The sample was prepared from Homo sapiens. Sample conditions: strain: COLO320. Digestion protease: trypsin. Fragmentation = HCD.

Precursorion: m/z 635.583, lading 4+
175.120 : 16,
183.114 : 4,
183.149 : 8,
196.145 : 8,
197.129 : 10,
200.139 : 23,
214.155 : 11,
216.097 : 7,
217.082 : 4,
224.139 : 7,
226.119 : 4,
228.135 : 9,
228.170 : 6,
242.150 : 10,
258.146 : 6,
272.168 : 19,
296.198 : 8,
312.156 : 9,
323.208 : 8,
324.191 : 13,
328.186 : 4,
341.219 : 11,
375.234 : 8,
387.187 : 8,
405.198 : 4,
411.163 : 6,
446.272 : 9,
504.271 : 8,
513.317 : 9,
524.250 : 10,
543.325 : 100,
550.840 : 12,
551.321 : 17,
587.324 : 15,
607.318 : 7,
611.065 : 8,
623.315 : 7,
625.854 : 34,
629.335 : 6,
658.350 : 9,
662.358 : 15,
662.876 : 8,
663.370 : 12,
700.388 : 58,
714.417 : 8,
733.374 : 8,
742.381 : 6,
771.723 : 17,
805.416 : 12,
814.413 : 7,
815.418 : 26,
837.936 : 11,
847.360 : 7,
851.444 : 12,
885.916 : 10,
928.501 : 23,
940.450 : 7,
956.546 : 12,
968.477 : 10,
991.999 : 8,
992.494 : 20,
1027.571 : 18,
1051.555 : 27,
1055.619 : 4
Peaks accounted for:
175.120,y1 +R
375.234,y3 +TV
446.272,y4 +A
543.325,y5 +P
272.168,y5++
658.350,y6 +D
805.416,y7 +F
968.477,y8 +Y
991.999,y17++
228.170,b2 +VK
733.374,y12-NH3++
258.146,internal IGS
387.187,internal EKE
Possible identities:
  VKDTIGSQLDKEKEYFDPATVR (90%)
Formula: C112H179N29O38
Calculated monoisotopic mass: 2538.2966 Da
Intensity explained: 26%
Backbone bonds with an ion: 9 of 21
Taxon: Homo sapiens